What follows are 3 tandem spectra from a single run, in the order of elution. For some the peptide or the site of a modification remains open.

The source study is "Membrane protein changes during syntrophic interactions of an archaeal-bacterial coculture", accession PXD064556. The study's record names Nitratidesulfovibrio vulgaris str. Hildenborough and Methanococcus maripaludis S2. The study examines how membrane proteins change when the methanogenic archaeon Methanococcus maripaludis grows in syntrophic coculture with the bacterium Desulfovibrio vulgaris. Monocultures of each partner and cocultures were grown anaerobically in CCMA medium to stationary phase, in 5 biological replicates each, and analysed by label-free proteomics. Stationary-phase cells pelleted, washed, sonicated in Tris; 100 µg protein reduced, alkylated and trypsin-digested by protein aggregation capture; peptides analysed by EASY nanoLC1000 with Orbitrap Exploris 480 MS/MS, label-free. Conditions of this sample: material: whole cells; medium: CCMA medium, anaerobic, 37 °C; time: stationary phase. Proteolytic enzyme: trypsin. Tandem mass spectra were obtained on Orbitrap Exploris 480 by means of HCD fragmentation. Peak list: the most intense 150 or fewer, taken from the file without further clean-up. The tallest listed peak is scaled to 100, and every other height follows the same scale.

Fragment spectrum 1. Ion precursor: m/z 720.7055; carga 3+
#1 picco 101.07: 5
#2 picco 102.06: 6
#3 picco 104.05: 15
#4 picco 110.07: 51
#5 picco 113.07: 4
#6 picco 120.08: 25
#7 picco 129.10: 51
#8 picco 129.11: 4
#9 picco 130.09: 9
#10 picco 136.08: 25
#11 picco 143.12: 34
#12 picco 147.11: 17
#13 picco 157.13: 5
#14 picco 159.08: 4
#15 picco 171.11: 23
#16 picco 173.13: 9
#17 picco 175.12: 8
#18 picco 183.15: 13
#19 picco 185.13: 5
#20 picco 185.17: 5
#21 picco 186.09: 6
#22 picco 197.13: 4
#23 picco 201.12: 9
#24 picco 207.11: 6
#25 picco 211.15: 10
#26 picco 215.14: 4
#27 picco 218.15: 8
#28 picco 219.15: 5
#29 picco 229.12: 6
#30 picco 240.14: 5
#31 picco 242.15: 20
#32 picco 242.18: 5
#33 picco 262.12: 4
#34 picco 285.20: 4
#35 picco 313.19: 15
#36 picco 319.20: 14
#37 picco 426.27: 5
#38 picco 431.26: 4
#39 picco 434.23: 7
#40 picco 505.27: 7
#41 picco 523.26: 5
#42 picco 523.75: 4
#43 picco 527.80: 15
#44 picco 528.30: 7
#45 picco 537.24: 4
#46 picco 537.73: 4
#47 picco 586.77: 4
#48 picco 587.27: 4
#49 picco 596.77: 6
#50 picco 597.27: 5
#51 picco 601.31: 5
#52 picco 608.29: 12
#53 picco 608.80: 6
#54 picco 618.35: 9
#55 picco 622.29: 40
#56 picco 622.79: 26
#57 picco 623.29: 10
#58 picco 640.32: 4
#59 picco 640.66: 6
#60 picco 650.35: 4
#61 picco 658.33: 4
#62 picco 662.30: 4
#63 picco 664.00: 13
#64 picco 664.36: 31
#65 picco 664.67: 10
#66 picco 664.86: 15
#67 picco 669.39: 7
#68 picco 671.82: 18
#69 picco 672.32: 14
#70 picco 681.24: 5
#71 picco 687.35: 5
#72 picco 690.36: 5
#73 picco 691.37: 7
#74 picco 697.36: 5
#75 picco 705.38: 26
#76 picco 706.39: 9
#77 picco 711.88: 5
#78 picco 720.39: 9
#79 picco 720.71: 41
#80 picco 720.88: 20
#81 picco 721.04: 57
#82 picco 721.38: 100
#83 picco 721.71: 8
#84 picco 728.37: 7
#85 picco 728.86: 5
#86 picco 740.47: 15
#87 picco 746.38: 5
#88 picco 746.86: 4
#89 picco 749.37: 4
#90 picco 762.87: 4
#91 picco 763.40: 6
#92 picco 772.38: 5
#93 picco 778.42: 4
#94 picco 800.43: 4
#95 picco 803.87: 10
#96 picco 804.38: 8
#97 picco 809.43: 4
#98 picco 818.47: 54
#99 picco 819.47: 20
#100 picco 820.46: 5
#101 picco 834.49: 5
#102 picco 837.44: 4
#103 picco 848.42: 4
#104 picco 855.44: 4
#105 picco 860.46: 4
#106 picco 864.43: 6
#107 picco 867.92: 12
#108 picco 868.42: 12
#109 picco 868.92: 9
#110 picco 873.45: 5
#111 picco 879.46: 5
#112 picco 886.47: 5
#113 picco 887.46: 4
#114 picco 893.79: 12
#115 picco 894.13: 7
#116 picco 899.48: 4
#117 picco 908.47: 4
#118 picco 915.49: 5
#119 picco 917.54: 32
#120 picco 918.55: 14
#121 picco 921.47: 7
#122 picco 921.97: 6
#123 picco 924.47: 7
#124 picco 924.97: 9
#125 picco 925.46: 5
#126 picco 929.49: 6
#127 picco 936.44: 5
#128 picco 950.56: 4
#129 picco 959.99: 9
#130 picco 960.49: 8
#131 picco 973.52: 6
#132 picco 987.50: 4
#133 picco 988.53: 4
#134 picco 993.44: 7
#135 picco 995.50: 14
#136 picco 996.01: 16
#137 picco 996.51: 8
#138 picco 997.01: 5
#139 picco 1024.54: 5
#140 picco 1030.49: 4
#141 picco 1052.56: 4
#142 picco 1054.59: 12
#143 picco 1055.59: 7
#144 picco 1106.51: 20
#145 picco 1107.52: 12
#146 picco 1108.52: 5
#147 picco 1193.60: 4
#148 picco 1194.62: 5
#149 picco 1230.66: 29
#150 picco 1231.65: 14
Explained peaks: none made
Likeliest peptide: no reliable match

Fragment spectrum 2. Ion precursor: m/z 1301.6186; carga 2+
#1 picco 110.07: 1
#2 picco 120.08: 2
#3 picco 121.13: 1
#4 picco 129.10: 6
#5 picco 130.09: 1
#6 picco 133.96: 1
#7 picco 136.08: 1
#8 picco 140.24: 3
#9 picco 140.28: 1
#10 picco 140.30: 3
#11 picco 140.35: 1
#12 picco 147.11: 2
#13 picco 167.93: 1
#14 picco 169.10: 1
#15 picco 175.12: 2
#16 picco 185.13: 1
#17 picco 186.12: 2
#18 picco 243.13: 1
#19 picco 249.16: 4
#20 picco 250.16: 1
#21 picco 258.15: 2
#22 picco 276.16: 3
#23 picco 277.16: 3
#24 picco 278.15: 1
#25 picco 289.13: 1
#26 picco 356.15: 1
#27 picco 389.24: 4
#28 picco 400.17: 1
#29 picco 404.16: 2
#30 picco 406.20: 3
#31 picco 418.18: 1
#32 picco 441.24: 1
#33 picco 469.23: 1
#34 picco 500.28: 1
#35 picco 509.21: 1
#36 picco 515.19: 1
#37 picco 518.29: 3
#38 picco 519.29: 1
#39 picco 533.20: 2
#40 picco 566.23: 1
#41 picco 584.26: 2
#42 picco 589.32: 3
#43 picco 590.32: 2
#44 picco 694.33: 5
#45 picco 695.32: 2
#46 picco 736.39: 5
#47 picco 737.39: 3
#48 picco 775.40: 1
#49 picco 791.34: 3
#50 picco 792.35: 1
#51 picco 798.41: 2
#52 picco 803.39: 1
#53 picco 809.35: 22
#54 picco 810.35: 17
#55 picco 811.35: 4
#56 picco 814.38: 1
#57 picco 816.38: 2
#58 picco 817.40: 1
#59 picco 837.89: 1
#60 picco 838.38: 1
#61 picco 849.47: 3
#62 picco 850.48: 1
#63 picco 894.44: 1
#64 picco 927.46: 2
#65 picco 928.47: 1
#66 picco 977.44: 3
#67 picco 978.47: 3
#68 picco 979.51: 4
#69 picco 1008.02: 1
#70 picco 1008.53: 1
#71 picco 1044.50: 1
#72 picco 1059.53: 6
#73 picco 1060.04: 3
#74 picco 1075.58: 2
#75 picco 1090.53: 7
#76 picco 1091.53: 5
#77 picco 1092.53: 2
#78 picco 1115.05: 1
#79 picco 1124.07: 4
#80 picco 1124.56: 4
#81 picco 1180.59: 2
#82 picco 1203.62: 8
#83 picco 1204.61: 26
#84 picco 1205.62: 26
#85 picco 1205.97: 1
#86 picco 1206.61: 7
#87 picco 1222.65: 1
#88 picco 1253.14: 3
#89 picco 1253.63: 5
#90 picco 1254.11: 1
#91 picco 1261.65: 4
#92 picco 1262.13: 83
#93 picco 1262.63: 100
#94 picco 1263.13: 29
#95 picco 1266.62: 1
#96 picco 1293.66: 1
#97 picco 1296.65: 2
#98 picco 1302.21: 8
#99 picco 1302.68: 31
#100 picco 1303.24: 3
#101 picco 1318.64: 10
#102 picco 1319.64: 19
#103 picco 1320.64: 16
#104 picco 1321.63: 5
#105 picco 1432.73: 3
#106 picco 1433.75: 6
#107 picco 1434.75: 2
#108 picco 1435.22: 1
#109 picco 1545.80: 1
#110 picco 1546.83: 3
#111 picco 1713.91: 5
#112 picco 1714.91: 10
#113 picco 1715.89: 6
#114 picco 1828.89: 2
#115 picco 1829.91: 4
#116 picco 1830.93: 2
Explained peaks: none made
Likeliest peptide: no reliable match

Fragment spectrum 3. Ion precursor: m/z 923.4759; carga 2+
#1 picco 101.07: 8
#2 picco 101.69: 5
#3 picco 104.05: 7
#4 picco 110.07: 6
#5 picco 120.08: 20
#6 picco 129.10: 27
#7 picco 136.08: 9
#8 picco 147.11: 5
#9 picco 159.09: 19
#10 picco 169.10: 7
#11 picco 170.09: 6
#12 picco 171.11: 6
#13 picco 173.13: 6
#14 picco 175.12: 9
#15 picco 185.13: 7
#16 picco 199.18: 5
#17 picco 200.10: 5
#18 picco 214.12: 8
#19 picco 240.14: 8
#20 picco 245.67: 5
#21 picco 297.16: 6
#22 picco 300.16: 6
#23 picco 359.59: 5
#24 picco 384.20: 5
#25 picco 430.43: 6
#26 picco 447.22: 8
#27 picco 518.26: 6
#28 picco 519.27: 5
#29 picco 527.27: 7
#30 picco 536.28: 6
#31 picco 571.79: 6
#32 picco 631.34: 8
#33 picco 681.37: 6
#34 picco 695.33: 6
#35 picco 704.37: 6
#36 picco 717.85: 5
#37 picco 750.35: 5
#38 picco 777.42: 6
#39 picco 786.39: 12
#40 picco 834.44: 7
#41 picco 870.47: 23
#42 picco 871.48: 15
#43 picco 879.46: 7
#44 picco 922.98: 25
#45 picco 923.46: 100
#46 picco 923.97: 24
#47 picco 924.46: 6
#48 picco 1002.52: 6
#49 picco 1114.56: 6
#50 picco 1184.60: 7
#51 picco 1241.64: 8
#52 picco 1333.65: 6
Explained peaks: none made
Likeliest peptide: not identified